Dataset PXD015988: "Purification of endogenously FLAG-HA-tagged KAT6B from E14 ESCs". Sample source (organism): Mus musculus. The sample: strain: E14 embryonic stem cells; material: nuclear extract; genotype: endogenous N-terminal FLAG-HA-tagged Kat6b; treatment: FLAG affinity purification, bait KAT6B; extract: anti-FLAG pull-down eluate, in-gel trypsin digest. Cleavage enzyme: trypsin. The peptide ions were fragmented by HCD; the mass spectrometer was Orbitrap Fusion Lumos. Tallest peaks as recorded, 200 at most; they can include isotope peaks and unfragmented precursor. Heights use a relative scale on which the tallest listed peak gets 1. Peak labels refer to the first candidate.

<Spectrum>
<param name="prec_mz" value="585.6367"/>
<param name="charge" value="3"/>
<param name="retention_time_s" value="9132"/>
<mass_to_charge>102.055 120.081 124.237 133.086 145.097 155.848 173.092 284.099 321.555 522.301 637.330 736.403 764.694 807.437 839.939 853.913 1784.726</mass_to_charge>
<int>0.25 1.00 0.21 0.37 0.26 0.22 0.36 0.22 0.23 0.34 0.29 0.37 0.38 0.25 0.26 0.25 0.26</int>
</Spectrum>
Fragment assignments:
imm E 102.055
imm F 120.081
a2 145.097
b2 173.092
y4 522.301
y5 637.330
y6 736.403
y7 807.437
What it could be:
1. TATALDVFEAVDSFLR, very likely, 90%
Modifications: none
Theoretical neutral mass: 1753.8887 Da
Mass error: -0.2 ppm
Explained intensity: 57%
Cleavages seen: 5 of 15
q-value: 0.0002
Organism: Mus musculus
Stretches of unproven order: T1-A2, T3-E9, S13-R16